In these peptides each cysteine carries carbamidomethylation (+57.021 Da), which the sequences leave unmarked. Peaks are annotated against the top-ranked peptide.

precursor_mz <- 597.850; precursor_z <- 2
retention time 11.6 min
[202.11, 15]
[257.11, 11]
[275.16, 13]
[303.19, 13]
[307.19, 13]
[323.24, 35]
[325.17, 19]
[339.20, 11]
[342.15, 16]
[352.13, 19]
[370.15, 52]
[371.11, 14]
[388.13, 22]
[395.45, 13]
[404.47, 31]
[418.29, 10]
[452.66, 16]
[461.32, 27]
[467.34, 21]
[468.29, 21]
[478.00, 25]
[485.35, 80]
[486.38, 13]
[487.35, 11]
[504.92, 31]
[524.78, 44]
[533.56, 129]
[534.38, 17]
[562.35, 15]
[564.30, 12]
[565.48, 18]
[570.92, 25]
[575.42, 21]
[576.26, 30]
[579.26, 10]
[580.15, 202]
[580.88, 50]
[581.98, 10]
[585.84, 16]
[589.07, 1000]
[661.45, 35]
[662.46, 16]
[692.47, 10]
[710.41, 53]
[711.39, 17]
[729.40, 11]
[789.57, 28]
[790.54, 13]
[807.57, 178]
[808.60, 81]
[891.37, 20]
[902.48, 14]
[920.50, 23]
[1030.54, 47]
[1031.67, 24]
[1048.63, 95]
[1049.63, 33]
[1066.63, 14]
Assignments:
mz,ion
485.35,y4
807.57,y7
461.32,y8²⁺
504.92,y9²⁺
533.56,y10²⁺
388.13,b4
710.41,b7
920.50,b9
1048.63,b10
370.15,b4-H2O
1030.54,b10-H2O
589.07,p-H2O²⁺
486.38,y4 isotope
711.39,b7 isotope
808.60,y7 isotope
1049.63,b10 isotope
Ranked matches:
* EGSNPPKPLKK [99%]
Intensity explained: 66%
Cleavages seen: 7 of 10
Neutral mass: 1193.685 Da
Order taken from the database: P5-K7, P8-L9

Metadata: Experimental condition: run type: standard; material: synthetic tryptic peptide pool. These are CID spectra acquired on Orbitrap Fusion ETD. Fragment m/z values are accurate only to about 0.5. Source: synthetic peptides.